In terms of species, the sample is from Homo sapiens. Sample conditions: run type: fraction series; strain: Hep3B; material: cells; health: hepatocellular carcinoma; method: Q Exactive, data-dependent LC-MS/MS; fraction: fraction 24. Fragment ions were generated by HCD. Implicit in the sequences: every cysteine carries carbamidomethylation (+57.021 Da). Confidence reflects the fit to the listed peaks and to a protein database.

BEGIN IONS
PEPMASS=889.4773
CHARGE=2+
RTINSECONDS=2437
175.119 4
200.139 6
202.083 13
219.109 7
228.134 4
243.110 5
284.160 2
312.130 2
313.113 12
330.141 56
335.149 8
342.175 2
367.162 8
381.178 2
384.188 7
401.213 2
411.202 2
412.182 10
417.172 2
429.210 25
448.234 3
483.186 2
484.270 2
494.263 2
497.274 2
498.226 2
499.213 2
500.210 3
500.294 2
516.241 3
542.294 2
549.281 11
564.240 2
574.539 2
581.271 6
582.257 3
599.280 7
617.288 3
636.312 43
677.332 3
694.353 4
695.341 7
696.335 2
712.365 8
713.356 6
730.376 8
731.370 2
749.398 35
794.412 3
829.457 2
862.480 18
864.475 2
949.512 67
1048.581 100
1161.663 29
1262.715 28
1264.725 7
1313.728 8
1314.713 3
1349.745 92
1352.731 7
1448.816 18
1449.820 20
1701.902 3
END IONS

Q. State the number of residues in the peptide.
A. The peptide is 16 residues long.

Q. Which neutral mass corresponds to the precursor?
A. 1776.940 Da; that is (m/z − 1.00728) times 2.

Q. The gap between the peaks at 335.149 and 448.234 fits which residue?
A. Delta = 113.085; match: leucine or isoleucine (L/I) (residue mass 113.084).

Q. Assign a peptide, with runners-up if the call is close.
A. SNQVSTIVSLLSTLCR
Probability correct: 99%

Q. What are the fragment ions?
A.
| m/z | ion |
|---|---|
| 175.12 | y1 |
| 200.14 | QV-CO internal |
| 202.08 | b2 |
| 228.13 | QV internal |
| 243.11 | NQ internal |
| 312.13 | b3-H2O |
| 313.11 | b3-NH3 |
| 330.14 | b3 |
| 335.15 | y2 |
| 342.18 | NQV internal |
| 401.21 | a4 |
| 411.20 | b4-H2O |
| 412.18 | b4-NH3 |
| 429.21 | b4 |
| 448.23 | y3 |
| 498.23 | b5-H2O |
| 499.21 | b5-NH3 |
| 516.24 | b5 |
| 549.28 | y4 |
| 599.28 | b6-H2O |
| 617.29 | b6 |
| 636.31 | y5 |
| 712.37 | b7-H2O |
| 730.38 | b7 |
| 749.40 | y6 |
| 862.48 | y7 |
| 949.51 | y8 |
| 1048.58 | y9 |
| 1161.66 | y10 |
| 1262.72 | y11 |
| 1349.75 | y12 |
| 1448.82 | y13 |
| 1449.82 | y13 isotope |

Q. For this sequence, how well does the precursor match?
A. Error -0.2 ppm vs. calculated m/z 889.4775.

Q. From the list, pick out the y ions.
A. y1, y2, y3, y4, y5, y6, y7, y8, y9, y10, y11, y12 and y13.